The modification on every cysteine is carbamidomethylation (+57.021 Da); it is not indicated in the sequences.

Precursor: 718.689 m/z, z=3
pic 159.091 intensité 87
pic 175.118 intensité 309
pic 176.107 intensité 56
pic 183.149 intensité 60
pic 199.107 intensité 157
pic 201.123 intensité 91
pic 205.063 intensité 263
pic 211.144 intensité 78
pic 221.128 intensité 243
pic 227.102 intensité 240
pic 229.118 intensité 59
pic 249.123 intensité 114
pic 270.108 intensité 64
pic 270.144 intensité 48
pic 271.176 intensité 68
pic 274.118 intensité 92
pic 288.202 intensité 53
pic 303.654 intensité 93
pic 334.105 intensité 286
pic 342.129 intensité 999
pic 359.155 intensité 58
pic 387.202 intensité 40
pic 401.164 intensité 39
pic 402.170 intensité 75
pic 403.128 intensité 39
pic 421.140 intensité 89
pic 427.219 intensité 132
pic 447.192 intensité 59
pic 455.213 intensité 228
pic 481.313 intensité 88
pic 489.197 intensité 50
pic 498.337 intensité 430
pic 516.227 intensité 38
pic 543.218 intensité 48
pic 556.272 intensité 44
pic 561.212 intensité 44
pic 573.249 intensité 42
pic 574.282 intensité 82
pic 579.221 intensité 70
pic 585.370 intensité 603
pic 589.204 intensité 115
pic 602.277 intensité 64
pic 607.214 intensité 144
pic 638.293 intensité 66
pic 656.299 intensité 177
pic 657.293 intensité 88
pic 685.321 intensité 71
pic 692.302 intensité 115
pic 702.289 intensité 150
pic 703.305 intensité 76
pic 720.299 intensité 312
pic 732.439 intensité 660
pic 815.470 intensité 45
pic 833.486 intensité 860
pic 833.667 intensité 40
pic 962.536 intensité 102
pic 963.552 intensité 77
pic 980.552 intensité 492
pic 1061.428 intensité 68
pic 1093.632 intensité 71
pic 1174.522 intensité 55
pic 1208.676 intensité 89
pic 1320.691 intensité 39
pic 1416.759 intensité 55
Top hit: M(+15.99)GESWIPEDLFTFSPILR
Reliability: very strong
Formula: C100H148N22O29S | Cleavages seen: 13 of 17 | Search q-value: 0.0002 | Protein match: Heme A synthase COX15 (COX15, Q7KZN9) | Protein positions: 296-313 | Protein's organism: Homo sapiens
Ions assigned:
pic 159.091 intensité 87 <Imm-W>
pic 175.118 intensité 309 <y(1)>
pic 176.107 intensité 56 <n/a>
pic 183.149 intensité 60 <internal-IP-CO>
pic 199.107 intensité 157 <internal-PE-CO>
pic 201.123 intensité 91 <internal-DL-CO>
pic 205.063 intensité 263 <b(2)>
pic 211.144 intensité 78 <internal-IP>
pic 221.128 intensité 243 <internal-FT-CO>
pic 227.102 intensité 240 <internal-PE>
pic 229.118 intensité 59 <internal-DL>
pic 249.123 intensité 114 <internal-FT>
pic 270.108 intensité 64 <b(3)-CH4SO>
pic 270.144 intensité 48 <n/a>
pic 271.176 intensité 68 <y(2)-NH3>
pic 274.118 intensité 92 <internal-SW>
pic 288.202 intensité 53 <y(2)>
pic 303.654 intensité 93 <n/a>
pic 334.105 intensité 286 <b(3)>
pic 342.129 intensité 999 <internal-PED>
pic 359.155 intensité 58 <n/a>
pic 387.202 intensité 40 <internal-SWI>
pic 401.164 intensité 39 <n/a>
pic 402.170 intensité 75 <n/a>
pic 403.128 intensité 39 <b(4)-H2O>
pic 421.140 intensité 89 <b(4)>
pic 427.219 intensité 132 <n/a>
pic 447.192 intensité 59 <n/a>
pic 455.213 intensité 228 <internal-IPED>
pic 481.313 intensité 88 <y(4)-NH3>
pic 489.197 intensité 50 <n/a>
pic 498.337 intensité 430 <y(4)>
pic 516.227 intensité 38 <n/a>
pic 543.218 intensité 48 <b(5)-CH4SO>
pic 556.272 intensité 44 <n/a>
pic 561.212 intensité 44 <n/a>
pic 573.249 intensité 42 <n/a>
pic 574.282 intensité 82 <n/a>
pic 579.221 intensité 70 <a(5)>
pic 585.370 intensité 603 <y(5)>
pic 589.204 intensité 115 <b(5)-H2O>
pic 602.277 intensité 64 <internal-PEDLF>
pic 607.214 intensité 144 <b(5)>
pic 638.293 intensité 66 <n/a>
pic 656.299 intensité 177 <b(6)-CH4SO>
pic 657.293 intensité 88 <n/a>
pic 685.321 intensité 71 <n/a>
pic 692.302 intensité 115 <a(6)>
pic 702.289 intensité 150 <b(6)-H2O>
pic 703.305 intensité 76 <n/a>
pic 720.299 intensité 312 <b(6)>
pic 732.439 intensité 660 <y(6)>
pic 815.470 intensité 45 <y(7)-H2O>
pic 833.486 intensité 860 <y(7)>
pic 833.667 intensité 40 <n/a>
pic 962.536 intensité 102 <y(8)-H2O>
pic 963.552 intensité 77 <n/a>
pic 980.552 intensité 492 <y(8)>
pic 1061.428 intensité 68 <b(9)>
pic 1093.632 intensité 71 <y(9)>
pic 1174.522 intensité 55 <n/a>
pic 1208.676 intensité 89 <n/a>
pic 1320.691 intensité 39 <y(11)-NH3>
pic 1416.759 intensité 55 <y(12)-H2O>

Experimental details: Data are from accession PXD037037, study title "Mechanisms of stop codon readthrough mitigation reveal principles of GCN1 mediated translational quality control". Species in the dataset: Caenorhabditis elegans and Homo sapiens. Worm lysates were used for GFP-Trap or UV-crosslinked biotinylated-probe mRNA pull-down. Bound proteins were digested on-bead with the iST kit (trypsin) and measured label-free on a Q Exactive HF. Digestion enzyme: trypsin. Which instrument and fragmentation? Q Exactive HF and HCD.